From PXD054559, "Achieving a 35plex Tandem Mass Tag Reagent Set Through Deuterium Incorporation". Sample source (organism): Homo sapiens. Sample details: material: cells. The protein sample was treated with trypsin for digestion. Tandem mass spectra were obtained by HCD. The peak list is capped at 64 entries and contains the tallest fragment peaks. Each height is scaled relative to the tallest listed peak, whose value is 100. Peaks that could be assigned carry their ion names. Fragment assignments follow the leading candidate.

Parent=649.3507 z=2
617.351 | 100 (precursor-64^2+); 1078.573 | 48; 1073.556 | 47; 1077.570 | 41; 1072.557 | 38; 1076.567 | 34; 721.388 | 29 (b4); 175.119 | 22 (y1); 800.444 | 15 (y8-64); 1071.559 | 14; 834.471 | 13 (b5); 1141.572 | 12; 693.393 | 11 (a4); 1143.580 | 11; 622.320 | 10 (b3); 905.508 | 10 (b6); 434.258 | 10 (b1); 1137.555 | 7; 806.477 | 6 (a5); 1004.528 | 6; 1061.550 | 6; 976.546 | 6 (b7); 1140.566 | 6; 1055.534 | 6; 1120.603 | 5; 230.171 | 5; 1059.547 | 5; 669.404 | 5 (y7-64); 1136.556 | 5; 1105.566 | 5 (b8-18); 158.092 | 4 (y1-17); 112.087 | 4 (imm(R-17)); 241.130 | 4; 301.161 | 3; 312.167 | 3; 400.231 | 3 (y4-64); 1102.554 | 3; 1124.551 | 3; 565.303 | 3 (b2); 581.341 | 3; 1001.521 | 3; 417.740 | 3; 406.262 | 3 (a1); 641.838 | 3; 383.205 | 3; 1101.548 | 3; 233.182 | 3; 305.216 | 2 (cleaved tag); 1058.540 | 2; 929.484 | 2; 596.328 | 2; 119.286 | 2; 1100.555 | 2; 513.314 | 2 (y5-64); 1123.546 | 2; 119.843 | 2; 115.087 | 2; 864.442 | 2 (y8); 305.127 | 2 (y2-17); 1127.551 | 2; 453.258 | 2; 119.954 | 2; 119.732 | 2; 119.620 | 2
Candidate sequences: {"[TMTpro]-EMGVIAAM[Oxidation]R": "99%"}
Monoisotopic mass: 1296.6855 Da; Backbone bonds with an ion: 8 of 8; From protein: Cold shock domain-containing protein E1 (CSDE1, O75534); Taxon: Homo sapiens; Residues the ladder does not order: none